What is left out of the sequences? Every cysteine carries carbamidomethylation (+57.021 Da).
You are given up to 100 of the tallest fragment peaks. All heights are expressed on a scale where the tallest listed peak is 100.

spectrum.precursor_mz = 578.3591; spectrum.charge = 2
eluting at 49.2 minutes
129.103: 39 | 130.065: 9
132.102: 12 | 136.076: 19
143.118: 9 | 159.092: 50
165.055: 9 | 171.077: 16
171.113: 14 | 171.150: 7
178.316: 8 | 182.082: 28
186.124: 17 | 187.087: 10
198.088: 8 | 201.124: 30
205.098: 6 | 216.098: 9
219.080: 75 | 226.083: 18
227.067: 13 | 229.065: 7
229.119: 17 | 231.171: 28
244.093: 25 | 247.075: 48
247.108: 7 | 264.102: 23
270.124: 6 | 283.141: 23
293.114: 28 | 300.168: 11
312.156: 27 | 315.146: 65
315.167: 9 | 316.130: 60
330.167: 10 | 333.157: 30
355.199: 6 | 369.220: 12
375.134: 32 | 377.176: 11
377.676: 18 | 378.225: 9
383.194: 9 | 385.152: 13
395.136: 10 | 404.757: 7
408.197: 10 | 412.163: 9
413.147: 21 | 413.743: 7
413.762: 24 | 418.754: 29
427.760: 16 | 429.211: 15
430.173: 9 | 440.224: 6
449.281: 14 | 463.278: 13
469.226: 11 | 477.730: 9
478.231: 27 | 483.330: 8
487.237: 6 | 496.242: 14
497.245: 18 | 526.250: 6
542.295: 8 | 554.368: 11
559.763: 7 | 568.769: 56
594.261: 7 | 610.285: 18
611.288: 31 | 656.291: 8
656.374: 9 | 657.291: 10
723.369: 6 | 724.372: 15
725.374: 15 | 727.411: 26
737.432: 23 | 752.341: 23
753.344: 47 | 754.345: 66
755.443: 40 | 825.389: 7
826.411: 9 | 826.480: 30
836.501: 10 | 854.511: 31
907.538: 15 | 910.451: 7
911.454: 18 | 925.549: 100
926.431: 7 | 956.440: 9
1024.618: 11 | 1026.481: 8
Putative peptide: VVKGVAGGSVAVL, 99%
Molecular formula: C52H94N14O15
Intensity explained: 20%
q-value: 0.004
From protein: Polymeric immunoglobulin receptor (PIGR, P01833)
Species: Homo sapiens
Termini: one end was not made by the enzyme
Peak identities:
925.55 → b11
755.44 → b9
854.51 → b10
418.75 → b10-H2O^2
231.17 → y2
737.43 → b9-H2O
427.76 → b10^2
907.54 → b11-H2O
463.28 → b11^2
132.10 → y1
369.22 → b9-H2O^2
1024.62 → b12
554.37 → b6
836.50 → b10-H2O
378.23 → b9^2
483.33 → b5
171.15 → a2

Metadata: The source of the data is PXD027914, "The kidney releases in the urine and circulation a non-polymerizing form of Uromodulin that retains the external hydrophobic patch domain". Organism of origin: Homo sapiens. Sample conditions: method: Orbitrap Fusion Lumos, chymotrypsin digest, EThcD. The proteins underwent chymotrypsin digestion. Fragmentation: HCD.